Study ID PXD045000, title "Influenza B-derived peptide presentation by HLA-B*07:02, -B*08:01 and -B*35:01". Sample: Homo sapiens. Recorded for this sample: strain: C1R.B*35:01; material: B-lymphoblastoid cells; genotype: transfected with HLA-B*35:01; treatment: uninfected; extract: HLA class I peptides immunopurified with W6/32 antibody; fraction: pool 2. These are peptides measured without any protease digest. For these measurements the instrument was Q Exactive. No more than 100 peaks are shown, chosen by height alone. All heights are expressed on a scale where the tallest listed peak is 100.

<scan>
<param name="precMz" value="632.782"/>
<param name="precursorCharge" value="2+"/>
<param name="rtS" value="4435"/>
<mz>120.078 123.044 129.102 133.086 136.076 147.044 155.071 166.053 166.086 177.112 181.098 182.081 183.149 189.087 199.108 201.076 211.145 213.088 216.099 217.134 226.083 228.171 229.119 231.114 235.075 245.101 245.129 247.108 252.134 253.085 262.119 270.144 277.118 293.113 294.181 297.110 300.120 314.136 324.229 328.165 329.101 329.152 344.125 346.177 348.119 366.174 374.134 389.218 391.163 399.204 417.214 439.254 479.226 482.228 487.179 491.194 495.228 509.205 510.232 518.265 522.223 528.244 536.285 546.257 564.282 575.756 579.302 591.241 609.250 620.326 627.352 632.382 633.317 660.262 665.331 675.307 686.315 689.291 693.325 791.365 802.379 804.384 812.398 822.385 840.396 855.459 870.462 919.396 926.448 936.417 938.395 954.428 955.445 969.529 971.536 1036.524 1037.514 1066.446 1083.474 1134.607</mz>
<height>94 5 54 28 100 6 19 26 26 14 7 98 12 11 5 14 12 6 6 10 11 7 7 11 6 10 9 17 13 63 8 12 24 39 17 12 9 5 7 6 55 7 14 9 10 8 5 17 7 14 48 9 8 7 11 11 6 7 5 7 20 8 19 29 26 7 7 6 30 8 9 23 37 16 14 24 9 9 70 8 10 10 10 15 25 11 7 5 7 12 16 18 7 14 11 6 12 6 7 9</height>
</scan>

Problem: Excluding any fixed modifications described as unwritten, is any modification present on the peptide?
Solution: None to report.

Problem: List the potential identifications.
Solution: FPTAFEFNEY
Confidence: probable, 95%
Other possibilities: nothing close

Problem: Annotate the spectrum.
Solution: y1 at 182.081 | b2 at 245.129 | b3 at 346.177 | b4 at 417.214 | b5 at 564.282 | b6 at 693.325 | b7 at 840.396 | b8 at 954.428 | b9 at 1083.474 | y2-H2O at 293.113 | b3-H2O at 328.165 | b4-H2O at 399.204 | b7-H2O at 822.385 | b9-NH3 at 1066.446 | a2 at 217.134 | a4 at 389.218 | a5 at 536.285 | a6 at 665.331 | a7 at 812.398 | a8 at 926.448 | int. PTA-H2O at 252.134 | int. PTA at 270.144 | int. EFN at 391.163 | int. AFEF at 495.228 | int. PTAFE at 546.257 | imm(Y) at 136.076

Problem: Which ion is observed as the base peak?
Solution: It is imm(Y) at m/z 136.076: the immonium ion of tyrosine.

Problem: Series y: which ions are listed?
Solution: y1.

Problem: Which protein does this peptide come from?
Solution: Phosphatidylinositol-3,5-bisphosphate 3-phosphatase MTMR2 (MTMR2, Q13614), residues 494 to 503.